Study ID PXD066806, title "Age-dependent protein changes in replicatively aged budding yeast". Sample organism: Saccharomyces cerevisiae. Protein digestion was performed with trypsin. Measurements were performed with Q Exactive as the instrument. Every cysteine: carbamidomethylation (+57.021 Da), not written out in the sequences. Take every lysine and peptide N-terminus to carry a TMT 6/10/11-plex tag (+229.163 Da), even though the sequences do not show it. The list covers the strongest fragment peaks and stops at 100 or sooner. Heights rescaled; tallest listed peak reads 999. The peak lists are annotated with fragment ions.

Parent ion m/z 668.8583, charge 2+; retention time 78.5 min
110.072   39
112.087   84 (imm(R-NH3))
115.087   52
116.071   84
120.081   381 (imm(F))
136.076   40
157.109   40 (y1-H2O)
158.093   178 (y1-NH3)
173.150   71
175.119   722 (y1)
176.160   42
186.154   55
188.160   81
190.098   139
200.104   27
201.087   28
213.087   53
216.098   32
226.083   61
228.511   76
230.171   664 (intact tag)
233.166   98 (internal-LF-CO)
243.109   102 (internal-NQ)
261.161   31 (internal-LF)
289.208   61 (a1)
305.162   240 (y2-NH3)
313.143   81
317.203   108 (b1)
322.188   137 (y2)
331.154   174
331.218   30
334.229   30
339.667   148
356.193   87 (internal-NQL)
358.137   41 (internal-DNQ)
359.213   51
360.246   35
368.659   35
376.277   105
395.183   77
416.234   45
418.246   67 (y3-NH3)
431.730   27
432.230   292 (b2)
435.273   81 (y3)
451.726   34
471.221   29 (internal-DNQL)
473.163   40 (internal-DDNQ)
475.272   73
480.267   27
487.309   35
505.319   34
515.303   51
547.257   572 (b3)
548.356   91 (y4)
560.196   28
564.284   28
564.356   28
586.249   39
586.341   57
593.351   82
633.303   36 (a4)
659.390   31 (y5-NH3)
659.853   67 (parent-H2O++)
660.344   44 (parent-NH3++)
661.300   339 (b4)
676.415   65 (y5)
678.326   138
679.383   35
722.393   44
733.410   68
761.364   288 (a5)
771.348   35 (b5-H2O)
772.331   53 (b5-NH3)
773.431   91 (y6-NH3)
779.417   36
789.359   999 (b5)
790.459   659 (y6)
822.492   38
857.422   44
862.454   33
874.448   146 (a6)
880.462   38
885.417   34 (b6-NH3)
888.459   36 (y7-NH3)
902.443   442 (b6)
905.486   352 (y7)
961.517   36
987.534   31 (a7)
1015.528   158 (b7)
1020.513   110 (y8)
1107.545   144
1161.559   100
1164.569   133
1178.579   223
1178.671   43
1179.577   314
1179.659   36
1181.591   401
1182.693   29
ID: SDDNQLLFR - firm, 99%
Chemical formula: C55[13C]4H94N15[15N]O19 | Mass error: +2.6 ppm | Share of listed intensity explained: 66% | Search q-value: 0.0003 | Protein match: Endoplasmic reticulum transmembrane helix translocase (SPF1, P39986) | Measured neutral mass: 1335.702 Da